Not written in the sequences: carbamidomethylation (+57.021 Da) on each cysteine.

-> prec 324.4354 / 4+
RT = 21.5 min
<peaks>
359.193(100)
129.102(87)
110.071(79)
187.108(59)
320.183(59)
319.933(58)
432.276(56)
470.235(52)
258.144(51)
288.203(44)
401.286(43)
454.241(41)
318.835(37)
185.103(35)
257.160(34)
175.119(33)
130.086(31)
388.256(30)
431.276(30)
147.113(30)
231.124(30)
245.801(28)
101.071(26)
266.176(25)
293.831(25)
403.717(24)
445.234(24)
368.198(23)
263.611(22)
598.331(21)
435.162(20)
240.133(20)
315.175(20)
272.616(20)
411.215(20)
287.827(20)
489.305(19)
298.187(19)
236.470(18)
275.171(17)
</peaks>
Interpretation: [Formyl]-RLGDKHATLQK, 75%; alternatively something else, 25%
Neutral mass: 1293.712 Da
Interpreted peaks:
<peaks>
359.193(100) [b_6-H2O 2+]
129.102(87) [y_1-H2O]
110.071(79) [imm. H]
187.108(59) [n/a]
320.183(59) [prec-NH3 4+]
319.933(58) [prec-H2O 4+]
432.276(56) [n/a]
470.235(52) [b_4]
258.144(51) [y_2-NH3]
288.203(44) [n/a]
401.286(43) [n/a]
454.241(41) [b_8 2+]
318.835(37) [n/a]
185.103(35) [b_1]
257.160(34) [y_2-H2O]
175.119(33) [n/a]
130.086(31) [y_1-NH3]
388.256(30) [y_3]
431.276(30) [n/a]
147.113(30) [y_1]
231.124(30) [n/a]
245.801(28) [b_6 3+]
101.071(26) [imm. Q]
266.176(25) [n/a]
293.831(25) [n/a]
403.717(24) [b_7 2+]
445.234(24) [b_8-H2O 2+]
368.198(23) [b_6 2+]
263.611(22) [n/a]
598.331(21) [b_5]
435.162(20) [n/a]
240.133(20) [n/a]
315.175(20) [n/a]
272.616(20) [n/a]
411.215(20) [n/a]
287.827(20) [n/a]
489.305(19) [y_4]
298.187(19) [b_2]
236.470(18) [n/a]
275.171(17) [y_2]
</peaks>

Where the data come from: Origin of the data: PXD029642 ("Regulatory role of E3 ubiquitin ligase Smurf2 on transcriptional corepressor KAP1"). Sample organism: Homo sapiens. Experimental condition: strain: HEK293T; material: cells; genotype: FLAG-KAP1 overexpression. Enzyme: trypsin. MS2 spectra: HCD, acquired on Q Exactive.